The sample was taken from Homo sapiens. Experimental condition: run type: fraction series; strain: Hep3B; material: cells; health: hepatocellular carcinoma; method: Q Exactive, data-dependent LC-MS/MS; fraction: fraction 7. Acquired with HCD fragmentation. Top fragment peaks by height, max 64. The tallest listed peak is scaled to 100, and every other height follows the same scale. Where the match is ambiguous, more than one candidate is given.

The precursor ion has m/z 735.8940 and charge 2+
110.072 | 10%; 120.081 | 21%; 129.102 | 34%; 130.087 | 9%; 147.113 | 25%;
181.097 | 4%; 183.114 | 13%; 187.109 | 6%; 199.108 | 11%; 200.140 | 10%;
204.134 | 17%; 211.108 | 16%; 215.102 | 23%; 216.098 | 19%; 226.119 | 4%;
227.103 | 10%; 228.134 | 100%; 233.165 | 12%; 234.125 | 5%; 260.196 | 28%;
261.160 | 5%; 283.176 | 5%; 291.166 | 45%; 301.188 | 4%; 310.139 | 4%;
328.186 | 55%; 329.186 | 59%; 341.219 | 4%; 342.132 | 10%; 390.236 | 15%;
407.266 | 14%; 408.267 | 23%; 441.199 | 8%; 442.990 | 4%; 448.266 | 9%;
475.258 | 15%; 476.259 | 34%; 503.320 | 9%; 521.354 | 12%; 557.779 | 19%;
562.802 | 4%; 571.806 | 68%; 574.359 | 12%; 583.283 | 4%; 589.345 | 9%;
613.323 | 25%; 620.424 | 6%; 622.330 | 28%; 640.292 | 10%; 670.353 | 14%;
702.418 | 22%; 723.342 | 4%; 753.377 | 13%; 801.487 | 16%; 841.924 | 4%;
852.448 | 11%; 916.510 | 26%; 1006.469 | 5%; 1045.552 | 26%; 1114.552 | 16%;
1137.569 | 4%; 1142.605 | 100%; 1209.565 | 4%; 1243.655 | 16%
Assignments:
* 147.113 = y1 +K
* 204.134 = y2 +G
* 291.166 = y3 +S
* 390.236 = y4 +V
* 503.320 = y5 +L
* 574.359 = y6 +A
* 702.418 = y7 +Q
* 801.487 = y8 +V
* 916.510 = y9 +D
* 1045.552 = y10 +E
* 1142.605 = y11 +P
* 571.806 = y11++
* 1243.655 = y12 +T
* 622.330 = y12++
* 228.134 = b2 +LN
* 129.102 = y1-H2O
* 130.087 = y1-NH3
* 187.109 = y2-NH3
* 562.802 = y11-H2O++
* 613.323 = y12-H2O++
* 211.108 = b2-NH3
* 200.140 = a2
* 301.188 = a3
* 181.097 = int. TP-H2O
* 199.108 = int. TP
* 215.102 = int. DV
* 216.098 = int. NT
* 227.103 = int. PE
* 342.132 = int. PED
* 441.199 = int. PEDV
* 640.292 = int. PEDVQA
Possible identities:
1. LNTPEDVQALVSGK, 0.99
Monoisotopic mass: 1469.7726 Da
Error: +0.6 ppm
Matched intensity: 62%
Backbone bonds with an ion: 12 of 13
From protein: 26S proteasome non-ATPase regulatory subunit 11 (PSMD11, O00231)
Protein positions: 261-274
Taxon: Homo sapiens
Stretches of unproven order: L1-N2